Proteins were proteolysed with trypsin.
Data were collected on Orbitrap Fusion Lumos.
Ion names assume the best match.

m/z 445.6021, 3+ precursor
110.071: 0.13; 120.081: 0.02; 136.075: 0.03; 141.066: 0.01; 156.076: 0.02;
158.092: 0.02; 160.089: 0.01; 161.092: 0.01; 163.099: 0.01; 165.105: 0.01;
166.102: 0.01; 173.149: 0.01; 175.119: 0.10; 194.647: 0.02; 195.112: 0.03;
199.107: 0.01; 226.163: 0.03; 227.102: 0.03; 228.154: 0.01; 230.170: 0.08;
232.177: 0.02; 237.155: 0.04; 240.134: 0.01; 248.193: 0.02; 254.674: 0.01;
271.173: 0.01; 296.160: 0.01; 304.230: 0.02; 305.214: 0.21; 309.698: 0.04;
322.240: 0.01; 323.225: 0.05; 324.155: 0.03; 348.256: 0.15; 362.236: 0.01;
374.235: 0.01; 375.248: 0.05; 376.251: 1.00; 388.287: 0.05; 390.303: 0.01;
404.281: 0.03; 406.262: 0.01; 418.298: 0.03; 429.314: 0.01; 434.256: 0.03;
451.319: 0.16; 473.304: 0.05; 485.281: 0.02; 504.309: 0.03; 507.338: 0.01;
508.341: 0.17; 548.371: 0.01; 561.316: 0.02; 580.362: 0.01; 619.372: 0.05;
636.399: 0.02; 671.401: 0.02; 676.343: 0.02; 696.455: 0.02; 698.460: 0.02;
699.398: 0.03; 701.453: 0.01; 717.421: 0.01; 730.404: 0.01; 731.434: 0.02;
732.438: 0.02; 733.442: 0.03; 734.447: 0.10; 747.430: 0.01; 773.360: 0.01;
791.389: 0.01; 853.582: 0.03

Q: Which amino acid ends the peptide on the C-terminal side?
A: Lysine, symbol K.

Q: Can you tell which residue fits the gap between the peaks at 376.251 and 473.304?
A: The gap amounts to 97.053; the matching residue is proline (P) at residue mass 97.053.

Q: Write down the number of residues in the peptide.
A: 7 amino acid residues.

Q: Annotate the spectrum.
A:
- 195.112: int(PP)
- 199.107: int(PE-CO)
- 226.163: y(1)++
- 227.102: int(PE)
- 254.674: y(2)++
- 305.214: tag ion
- 324.155: int(PPE)
- 348.256: a(1)
- 376.251: b(1)
- 451.319: y(1)
- 473.304: b(2)
- 508.341: y(2)
- 619.372: y(3)-NH3
- 636.399: y(3)
- 671.401: a(4)
- 699.398: b(4)
- 747.430: y(4)-H2O

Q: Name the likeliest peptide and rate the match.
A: [TMTpro]-APPEQGK[TMTpro], strong